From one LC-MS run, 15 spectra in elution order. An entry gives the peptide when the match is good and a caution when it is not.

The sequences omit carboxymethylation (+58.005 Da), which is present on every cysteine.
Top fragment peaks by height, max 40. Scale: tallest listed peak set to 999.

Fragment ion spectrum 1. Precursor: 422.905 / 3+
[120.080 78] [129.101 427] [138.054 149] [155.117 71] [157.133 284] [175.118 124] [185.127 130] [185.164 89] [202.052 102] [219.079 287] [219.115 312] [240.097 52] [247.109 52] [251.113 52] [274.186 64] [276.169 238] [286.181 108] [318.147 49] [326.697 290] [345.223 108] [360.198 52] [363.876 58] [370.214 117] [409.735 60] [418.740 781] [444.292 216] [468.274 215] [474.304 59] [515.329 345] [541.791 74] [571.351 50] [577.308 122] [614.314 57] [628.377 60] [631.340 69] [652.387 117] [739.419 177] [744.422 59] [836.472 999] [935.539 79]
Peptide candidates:
1) LAM[+15.9949]VPSHAVVAR - 99%
Chemical formula: C55H95N17O15S
Cleavages seen: 10 of 11
Protein: Serotransferrin (TF, Q29443)
Order not fixed by the main ion series: V10-A11
Interpreted peaks: {"y1": 175.12, "y3": 345.22, "y4": 444.29, "y5": 515.33, "y6": 652.39, "y6(2+)": 326.70, "y7": 739.42, "y7(2+)": 370.21, "y8": 836.47, "y8(2+)": 418.74, "y9": 935.54, "y9(2+)": 468.27, "y10(2+)": 541.79, "y11(2+)": 577.31, "b2": 185.13, "y8-H2O(2+)": 409.74, "a2": 157.13, "internal AM[+15.9949]": 219.08, "internal M[+15.9949]V-CO": 219.12, "internal M[+15.9949]V": 247.11, "internal AM[+15.9949]V": 318.15}

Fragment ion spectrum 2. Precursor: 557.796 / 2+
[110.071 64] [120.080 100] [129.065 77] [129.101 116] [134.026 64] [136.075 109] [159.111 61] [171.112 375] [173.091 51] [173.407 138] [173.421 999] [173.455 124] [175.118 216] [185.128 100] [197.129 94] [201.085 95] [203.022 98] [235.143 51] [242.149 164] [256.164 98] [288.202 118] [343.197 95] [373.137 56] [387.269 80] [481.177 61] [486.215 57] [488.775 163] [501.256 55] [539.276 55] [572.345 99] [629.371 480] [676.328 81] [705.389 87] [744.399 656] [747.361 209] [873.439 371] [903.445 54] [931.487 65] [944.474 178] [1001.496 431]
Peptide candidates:
1) LGAEDGGQVLR - 99%
Chemical formula: C46H79N15O17
Cleavages seen: 9 of 10
Protein: Alpha-2-macroglobulin (A2M, Q7SIH1)
Order not fixed by the main ion series: G7-Q8
Interpreted peaks: {"y1": 175.12, "y2": 288.20, "y3": 387.27, "y5": 572.35, "y6": 629.37, "y7": 744.40, "y8": 873.44, "y9": 944.47, "y10": 1001.50, "y10(2+)": 501.26, "b2": 171.11, "b3": 242.15, "b5": 486.22, "internal GA": 129.07, "internal AE-CO": 173.09, "internal AE": 201.09, "internal GAED": 373.14}

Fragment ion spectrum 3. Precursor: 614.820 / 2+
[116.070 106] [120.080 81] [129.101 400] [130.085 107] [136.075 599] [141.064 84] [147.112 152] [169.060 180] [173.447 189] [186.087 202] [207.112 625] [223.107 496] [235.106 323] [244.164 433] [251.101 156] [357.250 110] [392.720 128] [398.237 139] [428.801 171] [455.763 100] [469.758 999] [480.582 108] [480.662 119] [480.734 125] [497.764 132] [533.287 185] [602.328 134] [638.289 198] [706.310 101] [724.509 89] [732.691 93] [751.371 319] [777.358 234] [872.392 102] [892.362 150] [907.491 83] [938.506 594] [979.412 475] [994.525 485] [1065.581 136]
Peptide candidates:
1) YASS[+27.9949]ANLHLPK - 80%
Interpreted peaks: {"y1": 147.11, "y2": 244.16, "y3": 357.25, "y8": 907.49, "y9": 994.53, "y9(2+)": 497.76, "y10": 1065.58, "y10(2+)": 533.29, "b2": 235.11, "b8": 872.39, "y1-H2O": 129.10, "y1-NH3": 130.09, "a2": 207.11, "Y immonium": 136.08}

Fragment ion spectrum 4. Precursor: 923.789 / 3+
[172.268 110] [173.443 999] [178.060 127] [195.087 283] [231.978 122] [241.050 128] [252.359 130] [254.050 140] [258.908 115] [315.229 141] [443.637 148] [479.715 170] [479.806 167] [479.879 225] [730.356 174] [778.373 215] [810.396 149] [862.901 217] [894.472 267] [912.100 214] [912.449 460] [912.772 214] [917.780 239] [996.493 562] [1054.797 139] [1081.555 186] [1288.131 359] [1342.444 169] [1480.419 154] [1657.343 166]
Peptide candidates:
1) GHN[+0.9840]GLQGLPGIAGHHGDQGAPGSVGPAGPR - 55%
Interpreted peaks: {"y10": 894.47, "y16(2+)": 730.36, "y19(2+)": 862.90, "y22(2+)": 996.49, "y24(2+)": 1081.56, "y28(2+)": 1288.13, "b2": 195.09, "b8": 778.37, "b17(2+)": 810.40, "p-H2O(3+)": 917.78}

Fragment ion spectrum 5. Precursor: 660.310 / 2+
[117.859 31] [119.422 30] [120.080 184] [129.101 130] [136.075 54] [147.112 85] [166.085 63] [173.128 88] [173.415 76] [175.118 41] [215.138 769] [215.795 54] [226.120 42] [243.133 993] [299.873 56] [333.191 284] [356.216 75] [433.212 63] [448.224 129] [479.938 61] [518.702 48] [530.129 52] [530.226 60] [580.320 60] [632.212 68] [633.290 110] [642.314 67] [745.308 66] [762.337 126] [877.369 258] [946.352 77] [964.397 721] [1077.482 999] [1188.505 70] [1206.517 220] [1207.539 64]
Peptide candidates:
1) IELSDENADWK - 99%
Chemical formula: C57H86N14O22
Cleavages seen: 8 of 10
Protein: Follistatin-related protein 1 (FSTL1, Q12841)
Order not fixed by the main ion series: N7-D9
Interpreted peaks: {"y1": 147.11, "y2": 333.19, "y5": 633.29, "y6": 762.34, "y7": 877.37, "y8": 964.40, "y9": 1077.48, "y10": 1206.52, "b2": 243.13, "b3": 356.22, "y1-H2O": 129.10, "y6-NH3": 745.31, "y10-H2O": 1188.51, "a2": 215.14}

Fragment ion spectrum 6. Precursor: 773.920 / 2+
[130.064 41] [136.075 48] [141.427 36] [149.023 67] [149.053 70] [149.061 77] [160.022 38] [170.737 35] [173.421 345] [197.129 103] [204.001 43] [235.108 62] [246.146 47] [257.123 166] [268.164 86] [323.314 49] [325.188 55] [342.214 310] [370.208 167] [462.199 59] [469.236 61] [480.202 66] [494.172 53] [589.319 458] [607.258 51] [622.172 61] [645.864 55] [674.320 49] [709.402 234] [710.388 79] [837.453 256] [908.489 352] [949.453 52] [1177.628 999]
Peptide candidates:
1) GAAGLP[+15.9949]GVAGAP[+15.9949]GLPGPR - 20%
2) GAAGLP[+15.9949]GVAGAPGLP[+15.9949]GPR - 20%
Localization is not certain.
Interpreted peaks under the best match: {"y7": 709.40, "y9": 837.45, "y10": 908.49, "y13": 1177.63, "y13(2+)": 589.32, "y14(2+)": 645.86, "b4": 257.12, "b5": 370.21, "b9": 710.39, "a5": 342.21, "internal GLP": 268.16, "internal GLPG": 325.19}

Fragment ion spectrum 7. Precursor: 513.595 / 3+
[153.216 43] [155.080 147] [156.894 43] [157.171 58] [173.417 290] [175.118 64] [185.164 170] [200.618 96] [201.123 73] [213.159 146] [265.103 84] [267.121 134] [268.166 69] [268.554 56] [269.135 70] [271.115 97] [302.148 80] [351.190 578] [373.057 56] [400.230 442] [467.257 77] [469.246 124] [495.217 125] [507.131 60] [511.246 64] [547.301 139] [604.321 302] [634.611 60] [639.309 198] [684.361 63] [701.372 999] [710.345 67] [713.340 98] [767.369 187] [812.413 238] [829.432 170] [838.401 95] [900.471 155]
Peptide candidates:
1) GAN[+0.9840]GAPGIAGAPGFPGAR - 80%
Interpreted peaks: {"y1": 175.12, "y4": 400.23, "y4(2+)": 200.62, "y5": 547.30, "y6": 604.32, "y7": 701.37, "y7(2+)": 351.19, "y9": 829.43, "y10": 900.47, "b8": 639.31, "b9": 710.35, "b10": 767.37, "b11": 838.40, "y9-NH3": 812.41, "internal PG": 155.08, "internal PGI": 268.17, "internal PGF": 302.15}

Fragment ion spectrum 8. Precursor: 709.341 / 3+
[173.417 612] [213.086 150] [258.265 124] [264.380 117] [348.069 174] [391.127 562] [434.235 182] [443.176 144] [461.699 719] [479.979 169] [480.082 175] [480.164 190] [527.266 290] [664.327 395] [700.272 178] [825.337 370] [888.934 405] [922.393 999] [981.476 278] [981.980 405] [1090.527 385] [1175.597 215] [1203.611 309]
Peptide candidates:
1) YGQTIRPICLPCTEGTTR picked at isotope +1 - 90%
Chemical formula: C89H145N25O31S2
Cleavages seen: 7 of 17
Protein: Complement factor B (CFB, P00751)
Order not fixed by the main ion series: G2-Q3, T4-C9, T13-E14, G15-R18
Interpreted peaks: {"y4": 434.24, "y6": 664.33, "y7": 825.34, "y8": 922.39, "y8(2+)": 461.70, "y15(2+)": 888.93, "y17(2+)": 981.48, "b9": 1090.53, "b10": 1203.61, "y17(2+) isotope": 981.98}

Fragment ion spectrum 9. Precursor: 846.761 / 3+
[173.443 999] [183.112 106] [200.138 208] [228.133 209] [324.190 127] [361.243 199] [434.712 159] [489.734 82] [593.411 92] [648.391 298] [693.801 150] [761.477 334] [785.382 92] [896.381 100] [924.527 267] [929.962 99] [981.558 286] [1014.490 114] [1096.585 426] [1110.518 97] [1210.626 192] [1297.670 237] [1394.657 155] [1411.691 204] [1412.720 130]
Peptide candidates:
1) QVLSNENTQLNSNN[+0.9840]GYLSTVTIK - 90%
2) QVLSNENTQLNSN[+0.9840]NGYLSTVTIK - 10%
Localization is not certain.
Chemical formula: C107H176N30O41
Cleavages seen: 12 of 22
Protein: Complement C3 (C3, Q2UVX4)
Order not fixed by the main ion series: Q1-V2, L3-N7, T8-Q9, S18-V20, T21-K23
Interpreted peaks under the best match: {"y3": 361.24, "y6": 648.39, "y7": 761.48, "y8": 924.53, "y9": 981.56, "y10": 1096.59, "y11": 1210.63, "y12": 1297.67, "y13": 1411.69, "b2": 228.13, "b7": 785.38, "b9": 1014.49, "y13-NH3": 1394.66, "b3-NH3": 324.19, "a2": 200.14}

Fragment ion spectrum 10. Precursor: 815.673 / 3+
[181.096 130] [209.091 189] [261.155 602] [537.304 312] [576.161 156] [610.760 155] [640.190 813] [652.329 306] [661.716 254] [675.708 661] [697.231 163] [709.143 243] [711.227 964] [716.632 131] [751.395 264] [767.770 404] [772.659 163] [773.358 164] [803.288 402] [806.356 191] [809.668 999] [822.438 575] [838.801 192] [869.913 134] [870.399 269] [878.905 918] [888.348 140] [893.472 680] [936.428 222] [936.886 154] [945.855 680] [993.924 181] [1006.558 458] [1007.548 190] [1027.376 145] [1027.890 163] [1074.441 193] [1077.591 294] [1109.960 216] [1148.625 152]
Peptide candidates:
1) EPACDDPDTEQAALAAVDYINK with a calcium ion in place of two protons (+37.947 Da); the site is not settled - 90%
Protein: Alpha-2-HS-glycoprotein (AHSG, P12763)
Interpreted peaks: {"y2": 261.16, "y4": 537.30, "y5": 652.33, "y6": 751.40, "y7": 822.44, "y8": 893.47, "y9": 1006.56, "y10": 1077.59, "y11": 1148.63, "y16(2+)": 878.91, "y17(2+)": 936.43, "y18(2+)": 993.92, "y19(2+)": 1074.44, "y19(3+)": 716.63, "y20(2+)": 1109.96, "y21(3+)": 772.66, "y16-NH3(2+)": 870.40, "b2-H2O": 209.09, "p-H2O(3+)": 809.67}

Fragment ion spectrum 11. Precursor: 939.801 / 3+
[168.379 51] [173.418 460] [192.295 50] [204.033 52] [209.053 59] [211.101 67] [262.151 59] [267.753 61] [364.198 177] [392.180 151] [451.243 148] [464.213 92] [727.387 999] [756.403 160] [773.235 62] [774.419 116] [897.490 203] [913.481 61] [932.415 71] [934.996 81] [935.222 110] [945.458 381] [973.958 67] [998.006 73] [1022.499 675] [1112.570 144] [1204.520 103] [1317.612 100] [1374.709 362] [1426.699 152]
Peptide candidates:
1) GFTGLQGLPGPPGPN[+0.9840]GEQGSAGIPGPFGPR - 55%
Interpreted peaks: {"y7": 727.39, "y7(2+)": 364.20, "y9": 897.49, "y12": 1112.57, "y15": 1426.70, "y20(2+)": 945.46, "y21(2+)": 973.96, "y22(2+)": 1022.50, "b8": 774.42, "b8-H2O": 756.40, "internal PPGPN[+0.9840]": 464.21}

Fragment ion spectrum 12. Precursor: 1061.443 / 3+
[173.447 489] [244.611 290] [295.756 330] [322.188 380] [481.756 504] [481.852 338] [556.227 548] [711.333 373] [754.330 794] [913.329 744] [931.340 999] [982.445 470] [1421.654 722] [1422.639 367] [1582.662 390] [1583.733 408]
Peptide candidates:
1) DDFDHDSVPDIDDICPENVDISETDFR picked at isotope +1 - 60%
Interpreted peaks: {"y2": 322.19, "y6": 754.33, "y8": 982.45, "y12": 1421.65, "y12(2+)": 711.33, "y13": 1582.66, "b8": 931.34, "b8-H2O": 913.33, "internal PDIDD": 556.23}

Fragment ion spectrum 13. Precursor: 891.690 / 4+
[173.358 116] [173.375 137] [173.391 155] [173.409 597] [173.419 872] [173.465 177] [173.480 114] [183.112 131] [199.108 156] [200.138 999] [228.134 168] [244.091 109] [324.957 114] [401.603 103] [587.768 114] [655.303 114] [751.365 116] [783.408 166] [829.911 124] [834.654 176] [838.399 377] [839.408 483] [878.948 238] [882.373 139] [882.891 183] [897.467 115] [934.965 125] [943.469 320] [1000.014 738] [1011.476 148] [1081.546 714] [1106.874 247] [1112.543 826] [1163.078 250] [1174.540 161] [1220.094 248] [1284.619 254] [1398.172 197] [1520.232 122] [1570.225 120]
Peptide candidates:
1) NIPTVNENLENYYLEVNQLEKFDIKSFCK picked at isotope +1 - 85%
Chemical formula: C160H244N38O52S
Cleavages seen: 10 of 28
Protein: Lumican (LUM, P51884)
Order not fixed by the main ion series: N1-I2, P3-E7, N8-L9, V16-D23, I24-K29
Interpreted peaks: {"y6": 783.41, "y14(2+)": 878.95, "y15(2+)": 943.47, "y16(2+)": 1000.01, "y17(2+)": 1081.55, "y18(2+)": 1163.08, "y19(2+)": 1220.09, "y20(2+)": 1284.62, "y22(2+)": 1398.17, "y27(3+)": 1112.54, "y27(4+)": 834.65, "b2": 228.13, "y15-NH3(2+)": 934.97, "b7-NH3": 751.37, "a2": 200.14, "internal PT": 199.11, "internal NE": 244.09, "internal PTVNEN": 655.30}

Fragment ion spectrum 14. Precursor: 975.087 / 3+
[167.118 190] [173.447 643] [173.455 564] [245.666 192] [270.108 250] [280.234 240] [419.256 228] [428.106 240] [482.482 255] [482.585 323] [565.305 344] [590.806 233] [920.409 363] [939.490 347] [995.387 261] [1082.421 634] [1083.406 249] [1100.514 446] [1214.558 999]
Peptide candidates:
1) DPALCCYLSPGDEQVNCFNINYLR picked at isotope +2 - 90%
Chemical formula: C125H185N31O44S3
Cleavages seen: 6 of 23
Protein: Extracellular matrix protein 1 (ECM1, Q16610)
Order not fixed by the main ion series: D1-L8, P10-V15, F18-I20, N21-R24
Interpreted peaks: {"y4": 565.31, "y7": 939.49, "y8": 1100.51, "y9": 1214.56, "y15(2+)": 920.41, "b8": 995.39, "b9": 1082.42, "internal PGD": 270.11}

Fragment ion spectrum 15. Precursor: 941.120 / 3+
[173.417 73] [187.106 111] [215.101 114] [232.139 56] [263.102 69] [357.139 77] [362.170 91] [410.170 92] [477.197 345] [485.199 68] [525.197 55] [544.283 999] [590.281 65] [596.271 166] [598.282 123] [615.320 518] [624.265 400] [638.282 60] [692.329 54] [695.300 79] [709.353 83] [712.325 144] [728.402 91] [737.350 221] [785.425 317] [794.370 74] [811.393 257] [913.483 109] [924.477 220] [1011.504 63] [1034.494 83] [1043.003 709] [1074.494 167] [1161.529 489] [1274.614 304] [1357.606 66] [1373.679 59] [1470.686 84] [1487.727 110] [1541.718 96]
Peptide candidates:
1) DVFDFIPGSDQLNVISCQGLAPSQGR - 99%
Chemical formula: C122H189N33O42S
Cleavages seen: 16 of 25
Protein: Collagen alpha-1(VI) chain (COL6A1, P12109)
Order not fixed by the main ion series: D1-V2, P7-L12, P22-Q24, G25-R26
Interpreted peaks: {"y2": 232.14, "y5": 544.28, "y6": 615.32, "y7": 728.40, "y8": 785.43, "y9": 913.48, "y10": 1074.49, "y11": 1161.53, "y12": 1274.61, "y13": 1373.68, "y14": 1487.73, "y20(2+)": 1043.00, "b2": 215.10, "b3": 362.17, "b4": 477.20, "b5": 624.27, "b6": 737.35, "y14-NH3": 1470.69, "y20-NH3(2+)": 1034.49, "a2": 187.11, "a5": 596.27, "a6": 709.35, "internal FD": 263.10, "internal PGSD": 357.14, "internal FDF": 410.17, "internal PGSDQ": 485.20, "internal PGSDQL": 598.28}

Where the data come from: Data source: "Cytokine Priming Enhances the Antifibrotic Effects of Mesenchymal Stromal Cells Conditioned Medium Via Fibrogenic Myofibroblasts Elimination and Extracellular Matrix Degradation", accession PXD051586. Sample species: Homo sapiens. The digest was prepared with trypsin. The instrument used was Orbitrap Fusion.